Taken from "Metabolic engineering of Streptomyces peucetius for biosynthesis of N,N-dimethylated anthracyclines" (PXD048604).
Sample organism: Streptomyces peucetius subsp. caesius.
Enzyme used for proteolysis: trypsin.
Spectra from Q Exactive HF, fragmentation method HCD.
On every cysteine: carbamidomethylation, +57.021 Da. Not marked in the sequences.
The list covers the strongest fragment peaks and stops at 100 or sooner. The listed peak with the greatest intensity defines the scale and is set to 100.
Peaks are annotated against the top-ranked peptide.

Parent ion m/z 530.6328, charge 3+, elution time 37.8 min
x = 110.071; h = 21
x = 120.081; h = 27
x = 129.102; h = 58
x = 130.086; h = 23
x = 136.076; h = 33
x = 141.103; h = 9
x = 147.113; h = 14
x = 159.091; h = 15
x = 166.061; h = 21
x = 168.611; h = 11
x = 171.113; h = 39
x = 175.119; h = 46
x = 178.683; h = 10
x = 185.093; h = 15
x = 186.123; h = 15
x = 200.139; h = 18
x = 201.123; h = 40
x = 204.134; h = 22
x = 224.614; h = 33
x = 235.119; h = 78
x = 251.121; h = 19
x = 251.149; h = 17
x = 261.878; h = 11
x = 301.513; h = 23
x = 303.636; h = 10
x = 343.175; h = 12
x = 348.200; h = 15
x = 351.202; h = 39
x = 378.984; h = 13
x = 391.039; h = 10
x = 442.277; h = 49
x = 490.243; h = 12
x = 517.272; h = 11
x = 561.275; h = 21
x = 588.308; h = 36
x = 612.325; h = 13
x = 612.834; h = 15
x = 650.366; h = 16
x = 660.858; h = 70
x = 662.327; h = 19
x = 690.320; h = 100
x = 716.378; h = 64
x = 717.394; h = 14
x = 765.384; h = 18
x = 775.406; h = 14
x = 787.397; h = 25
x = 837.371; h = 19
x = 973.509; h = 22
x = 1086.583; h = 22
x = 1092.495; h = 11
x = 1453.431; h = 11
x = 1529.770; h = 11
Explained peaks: 147.113 -> y1 | 204.134 -> y2 | 351.202 -> y3 | 973.509 -> y8 | 1086.583 -> y9 | 612.325 -> y10++ | 660.858 -> y11++ | 171.113 -> b2 | 129.102 -> y1-H2O | 130.086 -> y1-NH3 | 186.123 -> y2-H2O | 348.200 -> internal PHL | 110.071 -> imm. H | 120.081 -> imm. F
Best hit: IGVPHLHDEKIFGK, 99%
Mods: none
Molecular formula: C74H116N20O19
Theoretical neutral mass: 1588.8726 Da
Precursor mass error: +2.5 ppm
Matched intensity: 30%
Backbone bonds with an ion: 8 of 13
Neutral mass: 1588.877 Da
Order taken from the database: I1-G2, H7-I11
Probable co-eluting peptide: RADFAEIAQANVER (3+, m/z 530.61): 175.119 -> y1 | 343.175 -> b3 | 490.243 -> b4 | 517.272 -> y4 | 561.275 -> b5 | 588.308 -> y5 | 690.320 -> b6